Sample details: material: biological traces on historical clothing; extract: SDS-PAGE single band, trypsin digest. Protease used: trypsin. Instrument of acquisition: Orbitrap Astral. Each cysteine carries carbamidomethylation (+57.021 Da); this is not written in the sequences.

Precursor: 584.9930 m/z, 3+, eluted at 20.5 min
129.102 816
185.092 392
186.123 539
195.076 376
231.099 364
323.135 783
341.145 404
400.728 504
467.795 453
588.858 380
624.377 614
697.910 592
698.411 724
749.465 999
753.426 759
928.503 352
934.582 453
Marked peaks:
- 749.465: y7+
- 934.582: y9+
- 467.795: y9++
- 588.858: y11++
- 624.377: y12++
- 697.910: y13++
- 231.099: b2+
- 129.102: y1-H2O+
- 753.426: y14-NH3++
- 341.145: b3-H2O+
- 186.123: internal-GK
- 698.411: y13++ 13C
What it could be:
1) ETQFALEGKPAHIIAK | 0.90
Modifications: none
Mass error: +0.1 ppm
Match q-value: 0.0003
Measured neutral mass: 1751.957 Da